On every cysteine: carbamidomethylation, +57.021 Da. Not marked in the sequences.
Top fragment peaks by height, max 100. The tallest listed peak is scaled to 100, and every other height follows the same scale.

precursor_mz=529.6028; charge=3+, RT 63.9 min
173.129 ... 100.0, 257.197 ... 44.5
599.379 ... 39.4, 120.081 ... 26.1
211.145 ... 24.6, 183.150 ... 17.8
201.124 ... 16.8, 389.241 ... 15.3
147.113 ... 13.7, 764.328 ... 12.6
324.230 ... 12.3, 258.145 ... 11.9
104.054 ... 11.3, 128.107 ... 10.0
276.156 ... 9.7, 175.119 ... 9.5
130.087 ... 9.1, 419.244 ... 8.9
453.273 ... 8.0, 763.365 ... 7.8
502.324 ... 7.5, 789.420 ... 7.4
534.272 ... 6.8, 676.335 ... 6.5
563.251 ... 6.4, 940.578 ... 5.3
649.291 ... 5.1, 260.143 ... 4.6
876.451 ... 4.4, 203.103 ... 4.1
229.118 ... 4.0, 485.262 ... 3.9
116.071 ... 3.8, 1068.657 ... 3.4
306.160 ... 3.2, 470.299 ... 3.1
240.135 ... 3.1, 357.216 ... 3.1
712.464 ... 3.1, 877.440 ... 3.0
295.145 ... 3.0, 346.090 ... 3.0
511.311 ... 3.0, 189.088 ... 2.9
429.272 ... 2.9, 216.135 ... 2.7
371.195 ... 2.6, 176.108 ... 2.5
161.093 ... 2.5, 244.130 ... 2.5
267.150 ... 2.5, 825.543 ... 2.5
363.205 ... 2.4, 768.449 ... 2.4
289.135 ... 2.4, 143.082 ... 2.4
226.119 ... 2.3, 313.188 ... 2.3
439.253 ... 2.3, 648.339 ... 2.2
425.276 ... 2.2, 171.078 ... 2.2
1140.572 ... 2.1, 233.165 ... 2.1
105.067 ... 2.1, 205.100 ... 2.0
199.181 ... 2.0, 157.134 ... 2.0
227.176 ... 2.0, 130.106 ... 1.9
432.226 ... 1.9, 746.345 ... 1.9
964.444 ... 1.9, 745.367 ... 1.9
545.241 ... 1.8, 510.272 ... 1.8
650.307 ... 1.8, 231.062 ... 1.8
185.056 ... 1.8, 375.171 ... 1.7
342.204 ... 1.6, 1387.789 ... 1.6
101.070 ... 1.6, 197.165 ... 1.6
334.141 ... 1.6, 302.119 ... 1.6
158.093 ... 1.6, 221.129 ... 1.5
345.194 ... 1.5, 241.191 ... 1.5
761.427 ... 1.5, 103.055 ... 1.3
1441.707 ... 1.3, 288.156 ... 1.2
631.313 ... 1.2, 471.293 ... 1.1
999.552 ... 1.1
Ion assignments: 175.119: y1+ +R, 306.160: y2+ +M, 419.244: y3+ +L, 534.272: y4+ +D, 764.328: y6+ +DD, 964.444: y8+ +SL, 216.135: b2+ +SK, 363.205: b3+ +F, 510.272: b4+ +F, 158.093: y1-NH3+, 289.135: y2-NH3+, 345.194: b3-H2O+, 104.054: Imm-M, 120.081: Imm-F
Putative peptide: SKFFLSLDDDLMR (confidence 99%)
Modifications: none | Formula: C71H111N17O22S | Calculated monoisotopic mass: 1585.7810 Da | Matched intensity: 15% | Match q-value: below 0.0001 | Observed mass: 1585.787 Da | Residues whose order the peaks leave open: S1-K2, S6-L7
Another precursor seems to contribute: SISTMKDLLPLLEK [z=3] - 147.113: y1+, 201.124: b2+, 276.156: y2+, 288.156: b3+, 389.241: y3+, 502.324: y4+, 599.379: y5+, 648.339: b6+, 712.464: y6+, 763.365: b7+, 825.543: y7+, 876.451: b8+, 940.578: y8+, 1387.789: y12+

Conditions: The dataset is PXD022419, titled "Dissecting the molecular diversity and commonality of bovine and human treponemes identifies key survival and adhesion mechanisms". Recorded for this sample: material: cell pellet. Proteins were digested with trypsin. Run on Q Exactive.